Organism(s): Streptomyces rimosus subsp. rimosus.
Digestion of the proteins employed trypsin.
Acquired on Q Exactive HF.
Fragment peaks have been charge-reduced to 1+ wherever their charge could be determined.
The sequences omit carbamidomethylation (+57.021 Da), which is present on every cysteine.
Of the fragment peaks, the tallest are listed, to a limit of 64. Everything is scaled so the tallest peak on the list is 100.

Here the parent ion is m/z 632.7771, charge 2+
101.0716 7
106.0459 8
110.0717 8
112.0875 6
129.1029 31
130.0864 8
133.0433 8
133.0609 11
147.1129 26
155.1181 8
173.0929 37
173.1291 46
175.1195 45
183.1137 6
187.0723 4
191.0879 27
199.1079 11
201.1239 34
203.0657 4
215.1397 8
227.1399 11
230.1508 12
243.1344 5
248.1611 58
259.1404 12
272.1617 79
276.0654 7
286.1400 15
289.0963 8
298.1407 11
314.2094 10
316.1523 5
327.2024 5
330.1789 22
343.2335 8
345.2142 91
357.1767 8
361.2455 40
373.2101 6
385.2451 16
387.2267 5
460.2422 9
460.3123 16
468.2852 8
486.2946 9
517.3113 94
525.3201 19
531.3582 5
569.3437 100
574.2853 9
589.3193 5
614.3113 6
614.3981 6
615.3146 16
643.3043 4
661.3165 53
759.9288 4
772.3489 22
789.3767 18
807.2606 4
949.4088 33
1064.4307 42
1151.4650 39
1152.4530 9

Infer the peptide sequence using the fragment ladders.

The precursor, m/z 632.7771 with charge state 2+, has neutral mass 1263.540 Da.

From the C-terminus, the y series, with water plus one proton (19.018) as its origin:
y1 147.1129: +128.0951 = K
y2 248.1611: +101.0482 = T
y3 345.2142: +97.0531 = P
y4 460.2422: +115.0280 = D
y5 574.2853: +114.0431 = N
y6 661.3165: +87.0312 = S
y7 789.3767: +128.0602 = Q
y8 949.4088: +160.0321 = C(+57.02)
y9 1064.4307: +115.0219 = D
y10 1151.4650: +87.0343 = S
Beyond the last y ion, up to the whole peptide (MH+): 113.08 = L/I

b ions in order from the N-terminus, measured from a proton (1.007):
b2 201.1239: +200.1166 = a mass that would fit L/I + S, or T + V
b3 316.1523: +115.0284 = D

LSDCQSNDPTK, calculated mass 1263.540 Da, is the peptide that was matched. The steps do not tell L from I, so the letters chosen there are not shown by the ladders.

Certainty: high, 99%
What each peak is: {"147.1129": "y1", "248.1611": "y2", "345.2142": "y3", "460.2422": "y4", "574.2853": "y5", "661.3165": "y6", "789.3767": "y7", "949.4088": "y8", "1064.4307": "y9", "1151.4650": "y10", "201.1239": "b2", "316.1523": "b3", "129.1029": "y1-H2O", "130.0864": "y1-NH3", "230.1508": "y2-H2O", "327.2024": "y3-H2O", "643.3043": "y6-H2O", "772.3489": "y7-NH3", "183.1137": "b2-H2O", "298.1407": "b3-H2O", "173.1291": "a2", "199.1079": "internal PT", "203.0657": "internal SD", "276.0654": "internal DC", "289.0963": "internal CQ", "101.0716": "Imm-Q", "133.0433": "Imm-C(cam)"}